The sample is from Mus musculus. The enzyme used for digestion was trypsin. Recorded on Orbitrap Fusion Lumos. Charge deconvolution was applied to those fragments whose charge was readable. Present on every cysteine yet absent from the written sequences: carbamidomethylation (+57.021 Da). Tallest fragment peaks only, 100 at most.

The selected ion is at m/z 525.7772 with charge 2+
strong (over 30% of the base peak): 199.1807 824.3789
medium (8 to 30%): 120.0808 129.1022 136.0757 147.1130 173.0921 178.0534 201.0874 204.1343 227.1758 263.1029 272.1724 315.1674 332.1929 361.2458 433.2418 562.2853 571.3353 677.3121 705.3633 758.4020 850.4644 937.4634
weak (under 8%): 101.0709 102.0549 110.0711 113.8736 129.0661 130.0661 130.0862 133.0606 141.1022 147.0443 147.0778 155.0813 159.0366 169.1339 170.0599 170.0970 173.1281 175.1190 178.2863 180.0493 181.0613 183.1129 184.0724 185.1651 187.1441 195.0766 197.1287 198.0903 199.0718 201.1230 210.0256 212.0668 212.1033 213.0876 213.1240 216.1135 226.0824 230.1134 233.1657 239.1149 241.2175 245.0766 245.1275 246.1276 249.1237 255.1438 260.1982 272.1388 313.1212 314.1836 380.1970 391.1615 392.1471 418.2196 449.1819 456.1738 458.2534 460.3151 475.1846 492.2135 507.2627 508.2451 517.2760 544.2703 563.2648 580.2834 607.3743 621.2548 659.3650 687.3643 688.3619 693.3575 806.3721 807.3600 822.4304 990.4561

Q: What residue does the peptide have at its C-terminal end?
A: Lysine (K)

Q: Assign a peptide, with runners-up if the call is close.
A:
#1 LLFDETQGK: 0.99

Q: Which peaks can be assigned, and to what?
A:
| m/z | ion |
|---|---|
| 147.1130 | y1+ |
| 204.1343 | y2+ |
| 332.1929 | y3+ |
| 433.2418 | y4+ |
| 562.2853 | y5+ |
| 677.3121 | y6+ |
| 824.3789 | y7+ |
| 937.4634 | y8+ |
| 227.1758 | b2+ |
| 129.1022 | y1-H2O+ |
| 130.0862 | y1-NH3+ |
| 314.1836 | y3-H2O+ |
| 315.1674 | y3-NH3+ |
| 544.2703 | y5-H2O+ |
| 806.3721 | y7-H2O+ |
| 807.3600 | y7-NH3+ |
| 199.1807 | a2+ |
| 212.1033 | int(TQ-H2O) |
| 230.1134 | int(TQ) |
| 245.0766 | int(DE) |
| 263.1029 | int(FD) |
| 392.1471 | int(FDE) |
| 101.0709 | imm Q |
| 102.0549 | imm E |
| 120.0808 | imm F |